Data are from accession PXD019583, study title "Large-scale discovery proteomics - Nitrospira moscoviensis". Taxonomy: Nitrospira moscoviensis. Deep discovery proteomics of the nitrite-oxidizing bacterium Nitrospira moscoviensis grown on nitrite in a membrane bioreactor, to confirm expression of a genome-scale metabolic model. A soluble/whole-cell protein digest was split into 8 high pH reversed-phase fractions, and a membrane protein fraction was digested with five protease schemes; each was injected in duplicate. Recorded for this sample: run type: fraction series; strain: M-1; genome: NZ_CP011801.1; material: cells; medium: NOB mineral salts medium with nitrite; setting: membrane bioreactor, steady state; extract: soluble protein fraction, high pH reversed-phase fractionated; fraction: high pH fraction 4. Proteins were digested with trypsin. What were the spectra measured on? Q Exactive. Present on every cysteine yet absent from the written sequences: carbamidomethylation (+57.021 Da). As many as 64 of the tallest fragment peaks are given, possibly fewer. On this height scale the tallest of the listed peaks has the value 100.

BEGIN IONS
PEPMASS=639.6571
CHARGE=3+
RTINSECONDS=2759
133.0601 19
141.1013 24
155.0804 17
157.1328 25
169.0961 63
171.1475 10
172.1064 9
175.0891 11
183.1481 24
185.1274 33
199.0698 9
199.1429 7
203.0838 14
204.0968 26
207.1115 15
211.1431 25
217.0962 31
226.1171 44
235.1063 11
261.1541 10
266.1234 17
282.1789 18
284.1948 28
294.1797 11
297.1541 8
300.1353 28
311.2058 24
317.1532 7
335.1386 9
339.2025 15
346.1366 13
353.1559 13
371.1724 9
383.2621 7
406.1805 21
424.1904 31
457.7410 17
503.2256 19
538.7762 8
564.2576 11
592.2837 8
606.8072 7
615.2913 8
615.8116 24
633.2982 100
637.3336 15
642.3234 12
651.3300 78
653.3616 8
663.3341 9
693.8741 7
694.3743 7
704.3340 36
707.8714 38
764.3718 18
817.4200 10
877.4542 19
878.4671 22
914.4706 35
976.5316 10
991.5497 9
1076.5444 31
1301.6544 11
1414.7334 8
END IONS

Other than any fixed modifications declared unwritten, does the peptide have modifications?
No, there is none to report.

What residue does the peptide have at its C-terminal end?
G, glycine.

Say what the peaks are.
ion	m/z
y2 +GG	133.0601
y3 +A	204.0968
y4 +M	335.1386
y6 +PA	503.2256
b3 +AGH	266.1234
b4 +S	353.1559
b5 +A	424.1904
b7 +PA	592.2837
b12	1076.5444
b12 2+	538.7762
b14 2+ +PG	615.8116
b15 +A	1301.6544
b15 2+	651.3300
b16 +I	1414.7334
b16 2+	707.8714
y19-H2O 2+	817.4200
b14-H2O 2+	606.8072
b15-H2O 2+	642.3234
internal APG	226.1171
internal LAP	282.1789
internal APGA	297.1541
internal PAM	300.1353
internal LAPG	339.2025
internal PAMA	371.1724

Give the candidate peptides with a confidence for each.
AGHSAPAKGDLAPGAIPAMAGG, high, 99%